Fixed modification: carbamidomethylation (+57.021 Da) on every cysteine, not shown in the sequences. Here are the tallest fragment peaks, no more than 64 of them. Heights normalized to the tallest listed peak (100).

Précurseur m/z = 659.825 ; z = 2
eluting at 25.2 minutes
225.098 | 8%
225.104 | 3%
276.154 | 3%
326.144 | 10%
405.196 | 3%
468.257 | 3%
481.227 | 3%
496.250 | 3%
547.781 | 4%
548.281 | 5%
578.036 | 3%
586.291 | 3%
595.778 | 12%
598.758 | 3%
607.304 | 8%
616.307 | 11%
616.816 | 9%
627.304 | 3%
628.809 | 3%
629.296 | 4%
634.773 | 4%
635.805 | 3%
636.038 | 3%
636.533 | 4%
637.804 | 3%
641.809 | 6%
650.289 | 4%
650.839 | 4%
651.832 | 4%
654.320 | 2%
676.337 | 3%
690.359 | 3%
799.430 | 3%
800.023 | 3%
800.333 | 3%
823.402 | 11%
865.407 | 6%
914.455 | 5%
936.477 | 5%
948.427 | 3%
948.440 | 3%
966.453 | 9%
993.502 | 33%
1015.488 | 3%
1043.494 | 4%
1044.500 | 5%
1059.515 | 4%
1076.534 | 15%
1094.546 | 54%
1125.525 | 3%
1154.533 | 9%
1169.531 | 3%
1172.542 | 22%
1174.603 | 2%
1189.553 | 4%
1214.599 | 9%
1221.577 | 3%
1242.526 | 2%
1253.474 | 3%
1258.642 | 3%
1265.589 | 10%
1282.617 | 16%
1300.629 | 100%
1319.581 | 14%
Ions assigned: y2 276.15, y3 405.20, y5 676.34, y6 823.40, y7 936.48, y8 993.50, y9 1094.55, y9^2 547.78, y10^2 616.31, b2 225.10, b3 326.14, b5 496.25, b7 799.43, b8 914.46, b9 1043.49, b10 1172.54, y9-H2O 1076.53, y10-NH3 1214.60, y10-H2O^2 607.30, b10-H2O 1154.53, a5 468.26, y9^2 iso1 548.28
Shortlist:
#1 SHTGIFRDEEK	very high, 99%
Mods: none
Formula: C56H87N17O20
Theoretical neutral mass: 1317.6313 Da
Intensity explained: 45%
Cleavages seen: 10 of 10
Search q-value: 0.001
From protein: Small ribosomal subunit protein bS1 (D1631_12990, A0A3M7L991)
Location: 546-556
Taxon: Chryseobacterium nematophagum
Order not fixed by the main ion series: none

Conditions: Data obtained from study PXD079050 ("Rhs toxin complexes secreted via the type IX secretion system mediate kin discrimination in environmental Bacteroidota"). The sample was prepared from Chryseobacterium nematophagum. Conditions of this sample: material: culture supernatant (secreted proteins); time: overnight culture; extract: TCA precipitation. enzyme=trypsin. The spectra were recorded on timsTOF HT.